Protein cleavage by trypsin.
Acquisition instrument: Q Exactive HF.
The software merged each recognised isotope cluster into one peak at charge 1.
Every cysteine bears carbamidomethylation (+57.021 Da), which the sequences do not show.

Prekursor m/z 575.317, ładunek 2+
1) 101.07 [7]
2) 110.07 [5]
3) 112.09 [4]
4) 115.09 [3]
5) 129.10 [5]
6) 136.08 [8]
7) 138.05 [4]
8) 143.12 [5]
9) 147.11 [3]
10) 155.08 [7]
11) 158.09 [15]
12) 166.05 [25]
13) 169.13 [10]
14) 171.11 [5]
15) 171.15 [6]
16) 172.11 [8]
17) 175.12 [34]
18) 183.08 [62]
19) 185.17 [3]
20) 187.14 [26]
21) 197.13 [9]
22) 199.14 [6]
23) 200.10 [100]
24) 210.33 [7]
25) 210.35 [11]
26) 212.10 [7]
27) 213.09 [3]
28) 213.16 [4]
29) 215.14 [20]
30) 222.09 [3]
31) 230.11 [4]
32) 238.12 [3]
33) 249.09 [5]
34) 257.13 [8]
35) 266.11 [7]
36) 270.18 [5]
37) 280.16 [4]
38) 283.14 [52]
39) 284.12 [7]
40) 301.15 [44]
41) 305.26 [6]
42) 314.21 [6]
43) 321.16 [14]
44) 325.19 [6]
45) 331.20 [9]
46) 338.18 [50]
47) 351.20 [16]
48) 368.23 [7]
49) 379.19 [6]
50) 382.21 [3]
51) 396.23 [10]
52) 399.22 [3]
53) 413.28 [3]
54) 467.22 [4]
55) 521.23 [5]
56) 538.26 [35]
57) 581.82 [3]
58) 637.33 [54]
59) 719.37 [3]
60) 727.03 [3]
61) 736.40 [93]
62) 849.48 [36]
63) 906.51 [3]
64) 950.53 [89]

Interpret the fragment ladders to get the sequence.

For the precursor at m/z 575.317 in charge state 2+, the neutral mass is 1148.619 Da.

y ions read from the C-terminal end; the starting point is water plus a proton (19.018):
y1 175.12: +156.10 = R
y2 338.18: +163.06 = Y
y3 467.22: +129.04 = E
y4 538.26: +71.04 = A
y5 637.33: +99.07 = V
y6 736.40: +99.07 = V
y7 849.48: +113.08 = L/I
y8 950.53: +101.05 = T
MH+ minus the last y ion: 199.10 = possibly A + Q (order not shown)

Reading from the N-terminal end, the b series starts at a proton (1.007):
b2 200.10: +199.09 = possibly A + Q (order not shown)
b3 301.15: +101.05 = T

Partial sequence: [199.09 Da]TLVVAEYR. Read L as L or I.

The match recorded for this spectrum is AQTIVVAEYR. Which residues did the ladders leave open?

Gap 199.09 -> AQ (199.096)
Peptide mass: 1148.619 Da (calculated).

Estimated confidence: confident
Matched peaks: [(175.12, "y1"), (338.18, "y2"), (467.22, "y3"), (538.26, "y4"), (637.33, "y5"), (736.40, "y6"), (849.48, "y7"), (950.53, "y8"), (200.10, "b2"), (301.15, "b3"), (158.09, "y1-17"), (321.16, "y2-17"), (521.23, "y4-17"), (719.37, "y6-17"), (183.08, "b2-17"), (283.14, "b3-18"), (284.12, "b3-17"), (396.23, "b4-18"), (172.11, "a2"), (143.12, "int VA-28"), (171.11, "int VA"), (171.15, "int VV-28"), (185.17, "int IV-28"), (187.14, "int TI-28"), (197.13, "int TI-18"), (199.14, "int VV"), (212.10, "int QT-18"), (213.16, "int IV"), (215.14, "int TI"), (230.11, "int QT"), (270.18, "int VVA"), (314.21, "int TIV"), (399.22, "int VVAE"), (413.28, "int TIVV"), (101.07, "imm Q"), (112.09, "imm R-17"), (136.08, "imm Y")]